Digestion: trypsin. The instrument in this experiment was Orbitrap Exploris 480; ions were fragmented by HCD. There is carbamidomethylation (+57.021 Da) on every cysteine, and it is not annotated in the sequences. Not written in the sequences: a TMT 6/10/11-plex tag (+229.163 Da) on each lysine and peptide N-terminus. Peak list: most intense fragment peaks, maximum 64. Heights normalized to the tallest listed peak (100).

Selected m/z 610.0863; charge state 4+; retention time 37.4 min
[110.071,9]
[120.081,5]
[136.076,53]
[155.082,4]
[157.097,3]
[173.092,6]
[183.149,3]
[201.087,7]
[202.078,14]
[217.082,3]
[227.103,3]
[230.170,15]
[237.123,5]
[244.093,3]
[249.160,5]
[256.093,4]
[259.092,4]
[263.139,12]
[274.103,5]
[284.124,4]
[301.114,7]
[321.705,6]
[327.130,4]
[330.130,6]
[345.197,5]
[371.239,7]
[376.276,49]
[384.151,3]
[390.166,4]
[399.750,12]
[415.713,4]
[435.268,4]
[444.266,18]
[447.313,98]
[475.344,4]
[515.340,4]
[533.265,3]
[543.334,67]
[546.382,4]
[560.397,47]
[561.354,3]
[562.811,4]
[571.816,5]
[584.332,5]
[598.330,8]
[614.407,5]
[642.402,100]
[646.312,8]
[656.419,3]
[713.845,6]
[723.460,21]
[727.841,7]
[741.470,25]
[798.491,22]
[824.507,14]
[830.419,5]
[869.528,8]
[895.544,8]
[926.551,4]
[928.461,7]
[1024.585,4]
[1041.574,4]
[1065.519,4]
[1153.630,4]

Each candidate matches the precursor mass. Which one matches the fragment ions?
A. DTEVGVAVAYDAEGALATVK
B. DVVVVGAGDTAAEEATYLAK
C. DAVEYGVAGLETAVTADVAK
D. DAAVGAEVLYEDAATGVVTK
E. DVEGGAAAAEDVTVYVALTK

DVVVVGAGDTAAEEATYLAK (B).

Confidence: high, 99%
Fragment annotation:
| m/z | ion |
|---|---|
| 136.076 | imm Y |
| 155.082 | internal TA-H2O |
| 157.097 | internal VG |
| 173.092 | internal TA |
| 201.087 | internal AE |
| 217.082 | internal DT |
| 230.170 | intact tag |
| 244.093 | internal AGD |
| 256.093 | internal GDT-H2O |
| 259.092 | internal EE |
| 274.103 | internal GDT |
| 301.114 | internal GAGD |
| 330.130 | internal AEE |
| 345.197 | b1+ |
| 376.276 | y1+ |
| 444.266 | b2+ |
| 447.313 | y2+ |
| 515.340 | a3+ |
| 543.334 | b3+ |
| 560.397 | y3+ |
| 614.407 | a4+ |
| 642.402 | b4+ |
| 723.460 | y4+ |
| 741.470 | b5+ |
| 798.491 | b6+ |
| 824.507 | y5+ |
| 869.528 | b7+ |
| 895.544 | y6+ |
| 926.551 | b8+ |
| 1024.585 | y7+ |
| 1041.574 | b9+ |
| 1153.630 | y8+ |